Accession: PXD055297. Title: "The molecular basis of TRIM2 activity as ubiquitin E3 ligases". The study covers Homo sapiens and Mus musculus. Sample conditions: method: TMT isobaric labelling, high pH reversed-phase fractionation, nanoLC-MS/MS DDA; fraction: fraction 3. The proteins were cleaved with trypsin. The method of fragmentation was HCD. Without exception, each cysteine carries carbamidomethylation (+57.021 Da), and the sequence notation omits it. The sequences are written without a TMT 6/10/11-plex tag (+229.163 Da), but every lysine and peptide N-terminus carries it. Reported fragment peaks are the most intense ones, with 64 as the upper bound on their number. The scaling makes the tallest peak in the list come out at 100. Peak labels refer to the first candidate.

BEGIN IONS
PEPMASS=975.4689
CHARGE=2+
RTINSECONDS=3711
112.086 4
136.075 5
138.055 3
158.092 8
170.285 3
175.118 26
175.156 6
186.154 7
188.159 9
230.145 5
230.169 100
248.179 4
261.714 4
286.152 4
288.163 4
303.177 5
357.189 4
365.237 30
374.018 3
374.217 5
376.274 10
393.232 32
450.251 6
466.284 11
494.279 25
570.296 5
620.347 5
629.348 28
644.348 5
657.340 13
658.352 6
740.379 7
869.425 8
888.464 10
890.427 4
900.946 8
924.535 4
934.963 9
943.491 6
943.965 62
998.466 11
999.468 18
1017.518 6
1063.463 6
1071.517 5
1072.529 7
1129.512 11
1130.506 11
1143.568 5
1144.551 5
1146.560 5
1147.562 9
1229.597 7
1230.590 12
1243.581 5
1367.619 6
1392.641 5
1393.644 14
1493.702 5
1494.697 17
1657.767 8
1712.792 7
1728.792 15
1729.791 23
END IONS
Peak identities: 230.17 = intact tag, 393.23 = b1, 365.24 = a1, 629.35 = a3, 175.12 = y1, 494.28 = b2, 657.34 = b3, 1130.51 = y11-NH3 iso1, 466.28 = a2, 1129.51 = y11-NH3, 998.47 = b6-CH4SO, 888.46 = y9, 158.09 = y1-NH3, 869.43 = b5-CH4SO, 740.38 = b4-CH4SO, 1229.60 = y12-CH4SO, 1017.52 = y10, 136.08 = immonium Y, 303.18 = y3, 570.30 = y6-NH3, 1146.56 = y11, 374.22 = y4, 644.35 = y7, 1493.70 = y14-CH4SO, 286.15 = y3-NH3, 357.19 = y4-NH3, 112.09 = immonium R-NH3
Putative peptide: YTYM(ox)EEMLGNVAGAR - 99%
Modifications: oxidation on M4; Formula: C81[13C]4H133N20[15N]O27S2; Theoretical neutral mass: 1948.9226 Da; Explained intensity: 54%; Bonds covered: 10 of 14; Neutral mass: 1948.923 Da; Order taken from the database: M7-L8, G9-V11, G13-A14